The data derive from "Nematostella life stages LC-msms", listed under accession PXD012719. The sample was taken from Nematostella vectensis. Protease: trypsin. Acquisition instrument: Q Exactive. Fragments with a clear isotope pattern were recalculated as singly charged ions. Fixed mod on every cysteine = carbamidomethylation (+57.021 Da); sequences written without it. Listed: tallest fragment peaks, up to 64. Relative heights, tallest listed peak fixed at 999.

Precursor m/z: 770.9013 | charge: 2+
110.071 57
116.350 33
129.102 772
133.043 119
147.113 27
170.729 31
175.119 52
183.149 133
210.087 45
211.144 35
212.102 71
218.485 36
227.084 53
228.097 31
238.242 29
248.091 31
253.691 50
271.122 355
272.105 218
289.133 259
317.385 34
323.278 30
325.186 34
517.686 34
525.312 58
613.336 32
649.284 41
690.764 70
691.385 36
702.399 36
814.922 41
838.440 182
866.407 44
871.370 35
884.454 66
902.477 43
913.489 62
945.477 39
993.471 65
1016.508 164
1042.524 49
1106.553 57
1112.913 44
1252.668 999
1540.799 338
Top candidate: CKPIEGMLSHQLK
Match probability: 0.90
Elemental formula: C66H113N19O19S2
Error: -1.4 ppm
Intensity explained: 72%
Bond coverage: 5 of 12
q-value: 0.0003
Species: Nematostella vectensis
Neutral mass: 1539.788 Da
Ions assigned:
  1252.668 y(11)
  129.102 y(1)-H2O
  271.122 b(2)-H2O
  1540.799 prec
  289.133 b(2)
  272.105 b(2)-NH3
  1016.508 b(9)
  183.149 internal PI-CO
  133.043 a(1)
  913.489 y(8)
  525.312 y(4)
  110.071 imm(H)
  1042.524 y(9)
  211.144 internal PI
  147.113 y(1)